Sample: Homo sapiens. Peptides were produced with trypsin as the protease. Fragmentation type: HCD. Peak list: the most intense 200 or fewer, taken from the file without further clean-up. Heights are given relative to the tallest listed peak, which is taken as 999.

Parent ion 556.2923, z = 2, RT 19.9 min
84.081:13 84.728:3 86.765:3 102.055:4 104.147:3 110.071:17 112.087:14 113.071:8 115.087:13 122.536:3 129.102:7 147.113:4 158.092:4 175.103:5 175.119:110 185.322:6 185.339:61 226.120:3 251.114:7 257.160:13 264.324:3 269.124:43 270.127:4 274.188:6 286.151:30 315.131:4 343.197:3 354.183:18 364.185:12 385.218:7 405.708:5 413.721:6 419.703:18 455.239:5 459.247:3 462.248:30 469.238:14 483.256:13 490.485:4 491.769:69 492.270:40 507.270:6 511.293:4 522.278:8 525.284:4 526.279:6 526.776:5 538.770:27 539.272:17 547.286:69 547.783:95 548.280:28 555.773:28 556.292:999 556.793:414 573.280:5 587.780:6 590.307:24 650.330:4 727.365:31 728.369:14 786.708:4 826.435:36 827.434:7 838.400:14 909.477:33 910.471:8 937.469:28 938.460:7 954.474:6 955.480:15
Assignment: ERVHQGMVR - confident, 99%
Calculated monoisotopic mass: 1110.5716 Da | From protein: Isoaspartyl peptidase/L-asparaginase (ASRGL1, Q7L266) | Protein positions: 21-29 | Species: Homo sapiens | Measured neutral mass: 1110.570 Da | Order taken from the database: none
Labelled peaks:
- a1, 102.055
- immonium H, 110.071
- immonium R-NH3, 112.087
- y1-NH3, 158.092
- y1, 175.119
- y2-NH3, 257.160
- b2-NH3, 269.124
- b2-NH3 isotope, 270.127
- y2, 274.188
- b2, 286.151
- b6++, 354.183
- y6++, 364.185
- b3, 385.218
- y7++, 413.721
- b7++, 419.703
- y4, 462.248
- b8++, 469.238
- y8-NH3++, 483.256
- y8++, 491.769
- y8++ isotope, 492.270
- b4, 522.278
- p-H2O++, 547.286
- p-NH3++, 547.783
- p-NH3++ isotope, 548.280
- p++, 556.292
- p++ isotope, 556.793
- y5-NH3, 573.280
- y5, 590.307
- b5, 650.330
- y6, 727.365
- y6 isotope, 728.369
- y7, 826.435
- y7 isotope, 827.434
- b7, 838.400
- a8, 909.477
- b8, 937.469